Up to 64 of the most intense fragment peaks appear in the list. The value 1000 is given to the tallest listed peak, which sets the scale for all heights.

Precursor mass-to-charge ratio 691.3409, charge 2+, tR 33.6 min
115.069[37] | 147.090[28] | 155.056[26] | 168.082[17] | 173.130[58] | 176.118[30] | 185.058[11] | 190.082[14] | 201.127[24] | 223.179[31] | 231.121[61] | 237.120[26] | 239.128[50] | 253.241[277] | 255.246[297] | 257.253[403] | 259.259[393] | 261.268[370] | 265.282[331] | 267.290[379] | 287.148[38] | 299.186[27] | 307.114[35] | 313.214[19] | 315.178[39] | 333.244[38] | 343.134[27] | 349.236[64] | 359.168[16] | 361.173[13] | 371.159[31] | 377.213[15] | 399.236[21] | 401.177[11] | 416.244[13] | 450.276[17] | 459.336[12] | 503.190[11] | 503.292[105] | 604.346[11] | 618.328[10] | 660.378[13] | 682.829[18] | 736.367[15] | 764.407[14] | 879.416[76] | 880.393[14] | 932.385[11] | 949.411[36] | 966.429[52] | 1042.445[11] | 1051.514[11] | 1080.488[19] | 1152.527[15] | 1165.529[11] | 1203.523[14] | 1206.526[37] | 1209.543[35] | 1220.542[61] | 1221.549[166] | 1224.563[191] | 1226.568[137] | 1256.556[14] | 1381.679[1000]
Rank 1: (tmtpro)-QNGC(cam)DSLQR
Reliability: good
Precursor mass error: -4.9 ppm | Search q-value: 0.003 | From protein: Cytokine receptor-like factor 3 (Crlf3, A0A9J7JYK9) | Position in protein: 340-348 | Taxon: Cricetulus griseus | Neutral mass: 1380.667 Da | Residues whose order the peaks leave open: N2-G3, L7-R9
Ions assigned:
399.236,y3-NH3
503.292,y4
604.346,b3
618.328,y5
682.829,prec-NH3++
932.385,y8-NH3
949.411,y8
966.429,b6
1381.679,prec

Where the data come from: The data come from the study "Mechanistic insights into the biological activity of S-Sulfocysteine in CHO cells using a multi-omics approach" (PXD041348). The origin of the sample is Cricetulus griseus. Recorded for this sample: run type: fraction series; strain: CHO-K1 GS; material: cells; extract: tryptic peptides, high pH reversed-phase fraction; fraction: fraction 1. The proteins had been digested by trypsin. The instrument used was timsTOF Pro.